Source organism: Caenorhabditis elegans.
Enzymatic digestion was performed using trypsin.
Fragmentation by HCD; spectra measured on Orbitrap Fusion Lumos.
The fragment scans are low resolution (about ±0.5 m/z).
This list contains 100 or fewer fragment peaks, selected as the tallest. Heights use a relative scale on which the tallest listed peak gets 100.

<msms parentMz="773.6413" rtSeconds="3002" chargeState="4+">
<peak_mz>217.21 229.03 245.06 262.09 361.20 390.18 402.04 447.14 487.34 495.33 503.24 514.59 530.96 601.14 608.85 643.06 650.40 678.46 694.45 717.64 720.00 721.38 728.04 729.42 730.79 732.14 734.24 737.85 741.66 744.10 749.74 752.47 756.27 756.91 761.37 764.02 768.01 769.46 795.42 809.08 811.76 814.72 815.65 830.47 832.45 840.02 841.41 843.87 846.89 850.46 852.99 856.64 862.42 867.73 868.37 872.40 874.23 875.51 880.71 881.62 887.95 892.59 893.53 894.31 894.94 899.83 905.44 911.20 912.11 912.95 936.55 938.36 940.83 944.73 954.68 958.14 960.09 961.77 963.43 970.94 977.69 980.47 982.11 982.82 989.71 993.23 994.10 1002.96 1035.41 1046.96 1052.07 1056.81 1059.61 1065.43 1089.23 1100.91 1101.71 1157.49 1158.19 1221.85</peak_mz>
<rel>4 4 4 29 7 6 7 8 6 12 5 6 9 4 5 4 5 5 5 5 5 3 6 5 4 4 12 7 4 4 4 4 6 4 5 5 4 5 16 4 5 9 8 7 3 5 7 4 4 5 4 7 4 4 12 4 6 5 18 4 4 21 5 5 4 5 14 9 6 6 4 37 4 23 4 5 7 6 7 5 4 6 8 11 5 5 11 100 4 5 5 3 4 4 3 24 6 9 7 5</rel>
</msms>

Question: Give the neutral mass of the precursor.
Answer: The value is 3090.536 Da, the product of (m/z − 1.00728) and 4.

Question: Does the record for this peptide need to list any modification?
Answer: Yes (carbamidomethylation on C5).

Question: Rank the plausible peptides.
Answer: FNVEC(+57.02)KNPVEDGILRIEDLEAFLNEK, 99%

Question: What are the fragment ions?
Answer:
390.18 y3
503.24 y4
721.38 y6
850.46 y7
963.43 y8
795.42 y13++
880.71 y15++
938.36 y16++
1002.96 y17++
1100.91 y19++
734.24 y19+++
1157.49 y20++
868.37 y22+++
911.20 y23+++
262.09 b2
892.59 b7
447.14 b7++
495.33 b8++
982.82 b25+++
530.96 y13+++ or y9-H2O++
814.72 b21+++ or y21+++
893.53 b7 iso1

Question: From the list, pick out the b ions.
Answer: b2, b7, b8 and b25.

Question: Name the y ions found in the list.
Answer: y3, y4, y6, y7, y8, y13, y15, y16, y17, y19, y20, y22 and y23.

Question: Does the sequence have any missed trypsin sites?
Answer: 2 (after K6 and R15).

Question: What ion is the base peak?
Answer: The signal at m/z 1002.96 is annotated y17++: the last 17 residues (EDGILRIEDLEAFLNEK), charge 2+.